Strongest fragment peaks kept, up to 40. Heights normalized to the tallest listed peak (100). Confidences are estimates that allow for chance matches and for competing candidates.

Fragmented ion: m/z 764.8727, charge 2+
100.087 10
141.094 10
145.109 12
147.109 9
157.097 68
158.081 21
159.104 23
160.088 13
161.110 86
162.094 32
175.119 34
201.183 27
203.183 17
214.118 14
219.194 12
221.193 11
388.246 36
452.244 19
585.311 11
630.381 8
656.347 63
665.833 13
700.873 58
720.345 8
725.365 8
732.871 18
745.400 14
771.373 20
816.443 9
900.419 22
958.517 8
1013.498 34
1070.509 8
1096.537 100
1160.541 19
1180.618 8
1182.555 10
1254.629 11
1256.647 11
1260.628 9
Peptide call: (itraq8)-M(ox)LEDAAAGQM(ox)R
ID confidence: very likely, 90%
PTMs: an iTRAQ 8-plex tag on the N-terminus, oxidation on M1 and oxidation on M10
Calculated mass: 1527.7328 Da
Error: -1.3 ppm
Explained intensity: 29%
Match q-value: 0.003
Protein match: Acetyl-coa carboxylase (ACC1, B7G7S4)
Protein's organism: Phaeodactylum tricornutum
Precursor neutral mass: 1527.731 Da
Annotated peaks:
100.087 10 ?
141.094 10 ?
145.109 12 ?
147.109 9 ?
157.097 68 ?
158.081 21 ?
159.104 23 ?
160.088 13 ?
161.110 86 ?
162.094 32 ?
175.119 34 y1
201.183 27 ?
203.183 17 ?
214.118 14 ?
219.194 12 ?
221.193 11 ?
388.246 36 ?
452.244 19 b1
585.311 11 y6-CH4SO
630.381 8 b3-CH4SO
656.347 63 y7-CH4SO
665.833 13 ?
700.873 58 ?
720.345 8 y7
725.365 8 ?
732.871 18 prec-CH4SO++
745.400 14 b4-CH4SO
771.373 20 y8-CH4SO
816.443 9 b5-CH4SO
900.419 22 y9-CH4SO
958.517 8 b7-CH4SO
1013.498 34 y10-CH4SO
1070.509 8 ?
1096.537 100 ?
1160.541 19 ?
1180.618 8 ?
1182.555 10 ?
1254.629 11 ?
1256.647 11 ?
1260.628 9 ?

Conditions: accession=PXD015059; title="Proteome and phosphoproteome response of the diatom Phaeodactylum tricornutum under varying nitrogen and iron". Material from Phaeodactylum tricornutum was analysed. Enzyme: trypsin. Instrument for these spectra: LTQ Orbitrap Velos.